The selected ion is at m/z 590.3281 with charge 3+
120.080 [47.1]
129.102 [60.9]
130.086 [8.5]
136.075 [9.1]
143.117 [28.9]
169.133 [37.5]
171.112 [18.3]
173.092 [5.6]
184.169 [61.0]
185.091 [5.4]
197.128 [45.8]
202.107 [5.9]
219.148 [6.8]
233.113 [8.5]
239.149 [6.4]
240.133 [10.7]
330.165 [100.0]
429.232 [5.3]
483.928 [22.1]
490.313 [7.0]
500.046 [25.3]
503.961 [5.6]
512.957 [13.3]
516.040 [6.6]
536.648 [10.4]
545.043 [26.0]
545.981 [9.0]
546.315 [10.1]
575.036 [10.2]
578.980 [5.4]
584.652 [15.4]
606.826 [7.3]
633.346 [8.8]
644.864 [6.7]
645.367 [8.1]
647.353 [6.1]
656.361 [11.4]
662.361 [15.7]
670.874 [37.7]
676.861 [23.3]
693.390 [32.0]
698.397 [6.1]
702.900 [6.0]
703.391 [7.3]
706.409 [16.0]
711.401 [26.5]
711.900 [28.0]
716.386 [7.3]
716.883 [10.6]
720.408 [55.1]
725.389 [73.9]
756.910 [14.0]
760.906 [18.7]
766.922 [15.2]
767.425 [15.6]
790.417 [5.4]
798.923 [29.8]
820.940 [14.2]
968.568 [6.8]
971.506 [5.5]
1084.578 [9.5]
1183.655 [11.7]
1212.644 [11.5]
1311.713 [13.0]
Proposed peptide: KQIWRIEGSNKVPVD [strong, 90%]
PTMs: none | Chemical formula: C79H129N23O23 | Theoretical neutral mass: 1767.9632 Da | Precursor error: -0.4 ppm | Share of listed intensity explained: 34% | Cleavages seen: 6 of 14 | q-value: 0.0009 | Protein match: Gelsolin (GSN, P06396) | Location: 447-461 | Neutral mass: 1767.962 Da | Residues the ladder does not order: I3-N10, V14-D15
Matched peaks:
b(2)-H2O++	120.080
y(2)	233.113
b(2)-H2O	239.149
b(2)-NH3	240.133
y(3)	330.165
y(4)	429.232
precursor-NH3+++	584.652
b(10)++	606.826
b(11)-NH3++	662.361
b(11)++	670.874
b(12)-H2O++	711.401
b(12)-NH3++	711.900
b(12)++	720.408
y(13)++	756.910
y(14)++	820.940
b(10)	1212.644

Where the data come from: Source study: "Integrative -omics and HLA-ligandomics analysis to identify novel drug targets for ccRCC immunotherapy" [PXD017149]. Taxon: Homo sapiens. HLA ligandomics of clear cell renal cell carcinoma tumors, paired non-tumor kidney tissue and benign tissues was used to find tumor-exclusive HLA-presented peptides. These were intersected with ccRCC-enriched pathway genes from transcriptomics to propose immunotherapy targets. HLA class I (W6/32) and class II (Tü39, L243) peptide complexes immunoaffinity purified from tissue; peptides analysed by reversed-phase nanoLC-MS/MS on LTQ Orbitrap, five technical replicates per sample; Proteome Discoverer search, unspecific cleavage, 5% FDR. Sample conditions: material: tumor tissue; clinical group: clear cell renal cell carcinoma; extract: HLA class II peptides (Tü39 and L243 immunoprecipitation). Protease digestion: not performed. The measurements used LTQ Orbitrap as the mass spectrometer and HCD for fragmentation.